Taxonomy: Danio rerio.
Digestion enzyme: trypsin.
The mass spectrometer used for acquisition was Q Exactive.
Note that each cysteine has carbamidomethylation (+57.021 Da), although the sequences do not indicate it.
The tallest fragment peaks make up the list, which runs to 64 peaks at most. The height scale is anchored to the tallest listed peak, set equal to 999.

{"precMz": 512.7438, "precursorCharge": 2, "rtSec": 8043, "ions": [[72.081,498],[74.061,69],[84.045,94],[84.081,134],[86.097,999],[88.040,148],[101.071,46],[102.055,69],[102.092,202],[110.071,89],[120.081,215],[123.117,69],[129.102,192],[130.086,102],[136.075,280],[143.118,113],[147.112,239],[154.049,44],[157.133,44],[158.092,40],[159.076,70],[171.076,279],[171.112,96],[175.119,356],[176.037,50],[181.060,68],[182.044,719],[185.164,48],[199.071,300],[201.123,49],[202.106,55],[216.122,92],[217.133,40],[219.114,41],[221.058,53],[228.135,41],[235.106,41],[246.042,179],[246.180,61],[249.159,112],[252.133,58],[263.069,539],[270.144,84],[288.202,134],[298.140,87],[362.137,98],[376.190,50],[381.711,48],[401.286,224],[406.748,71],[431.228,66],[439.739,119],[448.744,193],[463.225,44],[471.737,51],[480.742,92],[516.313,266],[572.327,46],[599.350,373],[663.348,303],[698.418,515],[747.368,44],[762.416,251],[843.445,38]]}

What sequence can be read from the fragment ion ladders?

The precursor sits at m/z 512.7438 with charge 2+, so the neutral mass is 1023.473 Da.

In the y series, reading runs from the C-terminus and begins at water plus a proton (19.018):
y1 175.119: +156.101 = R
y2 288.202: +113.083 = L/I
y3 401.286: +113.084 = L/I
y4 516.313: +115.027 = D
y5 663.348: +147.035 = M(+15.99)
y6 762.416: +99.068 = V
Delta (MH+ - last y): 262.06 = tentatively D + M(+15.99), or M + M, order unknown

We read the b series from the N-terminus, starting from a proton (1.007):
b2 263.069: +262.062 = tentatively D + M(+15.99), or M + M, order unknown
b3 362.137: +99.068 = V

Result: [262.062 Da]VM(+15.99)DLLR, incomplete where a mass is shown. Leu and Ile weigh the same, so both are written L.

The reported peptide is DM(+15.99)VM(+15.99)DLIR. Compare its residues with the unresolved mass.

262.062 Da is DM(+15.99), whose residues add up to 262.062.
Calculated mass 1023.473 Da; observed 1023.473 Da.

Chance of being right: 99%
What each peak is: 175.119: y1; 288.202: y2; 401.286: y3; 516.313: y4; 663.348: y5; 762.416: y6; 381.711: y6++; 263.069: b2; 362.137: b3; 158.092: y1-NH3; 599.350: y5-CH4SO; 698.418: y6-CH4SO; 199.071: b2-CH4SO; 298.140: b3-CH4SO; 88.040: a1; 480.742: p-CH4SO++; 72.081: Imm-V; 86.097: Imm-L/I